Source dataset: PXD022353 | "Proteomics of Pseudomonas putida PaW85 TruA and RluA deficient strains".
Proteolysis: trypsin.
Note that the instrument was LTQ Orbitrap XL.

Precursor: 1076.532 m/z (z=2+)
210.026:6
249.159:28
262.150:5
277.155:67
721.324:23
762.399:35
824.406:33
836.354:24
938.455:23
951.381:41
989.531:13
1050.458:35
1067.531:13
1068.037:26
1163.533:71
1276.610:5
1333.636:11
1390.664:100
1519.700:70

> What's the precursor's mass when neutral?
2151.049 Da = 2 × (m/z − 1.00728).

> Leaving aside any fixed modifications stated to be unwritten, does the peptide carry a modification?
Yes, it is modified: carbamidomethylation on C14.

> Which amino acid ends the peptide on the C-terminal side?
Arginine, i.e. R.

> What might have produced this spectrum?
IYIDKEGGILVDDC(cam)EAVSR (99%)

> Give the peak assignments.
249.16 [a_2], 262.15 [y_2], 277.16 [b_2], 721.32 [y_6], 762.40 [b_6], 824.41 [y_15++], 836.35 [y_7], 938.46 [y_17++], 951.38 [y_8], 989.53 [b_9], 1050.46 [y_9], 1067.53 [precursor-H2O++], 1068.04 [precursor-NH3++], 1163.53 [y_10], 1276.61 [y_11], 1333.64 [y_12], 1390.66 [y_13], 1519.70 [y_14]

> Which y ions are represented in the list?
y2, y6, y7, y8, y9, y10, y11, y12, y13, y14, y15 and y17.